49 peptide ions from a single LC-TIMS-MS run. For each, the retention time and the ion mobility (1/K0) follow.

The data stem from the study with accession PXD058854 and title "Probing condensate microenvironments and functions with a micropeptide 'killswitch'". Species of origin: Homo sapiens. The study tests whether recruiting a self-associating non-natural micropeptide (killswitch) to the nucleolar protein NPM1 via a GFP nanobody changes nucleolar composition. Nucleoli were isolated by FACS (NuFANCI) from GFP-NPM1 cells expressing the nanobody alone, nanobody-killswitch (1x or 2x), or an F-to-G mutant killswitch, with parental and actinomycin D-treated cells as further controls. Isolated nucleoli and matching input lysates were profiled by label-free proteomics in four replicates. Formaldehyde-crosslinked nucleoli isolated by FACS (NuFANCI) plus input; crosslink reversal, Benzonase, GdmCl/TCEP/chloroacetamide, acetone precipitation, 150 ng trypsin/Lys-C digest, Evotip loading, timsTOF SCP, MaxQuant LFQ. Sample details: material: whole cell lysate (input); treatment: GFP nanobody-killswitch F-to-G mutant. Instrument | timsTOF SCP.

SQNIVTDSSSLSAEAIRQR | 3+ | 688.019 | 31.1 min | 0.968
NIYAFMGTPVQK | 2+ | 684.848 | 38.7 min | 0.967
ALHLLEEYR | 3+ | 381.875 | 30.4 min | 0.726
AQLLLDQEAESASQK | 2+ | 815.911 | 29.5 min | 1.066
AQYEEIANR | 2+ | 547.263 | 16.3 min | 0.862
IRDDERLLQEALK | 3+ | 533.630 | 31.7 min | 0.840
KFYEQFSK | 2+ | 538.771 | 19.2 min | 0.864
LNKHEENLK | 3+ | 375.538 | 10.6 min | 0.725
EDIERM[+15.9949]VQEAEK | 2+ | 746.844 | 31.0 min | 1.010
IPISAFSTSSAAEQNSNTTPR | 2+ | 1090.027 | 32.4 min | 1.218
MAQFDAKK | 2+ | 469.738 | 12.6 min | 0.809
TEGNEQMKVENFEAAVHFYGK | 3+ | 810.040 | 39.0 min | 1.029
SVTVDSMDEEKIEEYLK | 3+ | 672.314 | 41.2 min | 0.922
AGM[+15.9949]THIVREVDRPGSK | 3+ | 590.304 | 16.8 min | 0.839
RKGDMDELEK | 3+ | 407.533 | 12.0 min | 0.722
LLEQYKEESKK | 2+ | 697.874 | 13.6 min | 0.999
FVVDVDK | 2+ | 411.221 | 25.3 min | 0.735
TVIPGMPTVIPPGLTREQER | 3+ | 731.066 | 45.6 min | 1.019
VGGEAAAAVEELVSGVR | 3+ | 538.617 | 50.6 min | 0.807
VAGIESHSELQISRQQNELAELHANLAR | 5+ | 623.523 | 36.8 min | 0.909
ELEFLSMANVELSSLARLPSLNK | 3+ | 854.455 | 62.7 min | 1.106
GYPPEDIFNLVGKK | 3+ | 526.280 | 44.6 min | 0.769
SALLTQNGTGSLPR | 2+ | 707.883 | 30.0 min | 0.981
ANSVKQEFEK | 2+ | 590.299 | 13.2 min | 0.924
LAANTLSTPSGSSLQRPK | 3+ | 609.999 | 23.8 min | 0.902
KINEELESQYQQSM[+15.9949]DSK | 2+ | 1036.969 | 24.3 min | 1.177
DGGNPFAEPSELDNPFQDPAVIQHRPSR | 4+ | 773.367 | 43.6 min | 0.932
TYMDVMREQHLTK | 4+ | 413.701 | 27.0 min | 0.739
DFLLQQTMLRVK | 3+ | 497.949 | 44.4 min | 0.764
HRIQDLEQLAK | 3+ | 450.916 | 25.2 min | 0.790
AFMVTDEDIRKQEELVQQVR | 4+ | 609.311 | 39.9 min | 0.837
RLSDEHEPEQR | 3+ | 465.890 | 10.9 min | 0.796
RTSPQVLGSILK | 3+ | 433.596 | 33.6 min | 0.746
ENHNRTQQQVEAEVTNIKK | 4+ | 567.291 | 20.0 min | 0.841
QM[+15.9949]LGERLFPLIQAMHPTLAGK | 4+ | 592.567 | 49.6 min | 0.897
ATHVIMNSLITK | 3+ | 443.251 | 29.0 min | 0.720
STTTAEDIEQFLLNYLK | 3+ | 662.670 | 63.4 min | 0.873
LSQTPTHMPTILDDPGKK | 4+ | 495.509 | 29.4 min | 0.815
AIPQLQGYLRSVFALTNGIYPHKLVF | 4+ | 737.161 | 62.6 min | 0.943
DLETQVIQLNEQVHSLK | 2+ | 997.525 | 46.2 min | 1.268
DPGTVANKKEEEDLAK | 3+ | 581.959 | 14.0 min | 0.858
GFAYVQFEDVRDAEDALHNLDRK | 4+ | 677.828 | 46.3 min | 0.877
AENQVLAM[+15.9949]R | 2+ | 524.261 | 22.4 min | 0.844
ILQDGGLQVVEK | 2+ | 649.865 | 30.5 min | 0.950
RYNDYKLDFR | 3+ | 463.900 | 24.3 min | 0.791
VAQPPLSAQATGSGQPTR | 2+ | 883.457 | 21.1 min | 1.090
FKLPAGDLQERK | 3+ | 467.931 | 25.1 min | 0.795
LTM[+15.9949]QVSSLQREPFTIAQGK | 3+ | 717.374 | 40.7 min | 0.897
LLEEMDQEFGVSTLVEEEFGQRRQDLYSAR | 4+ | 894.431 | 54.2 min | 1.063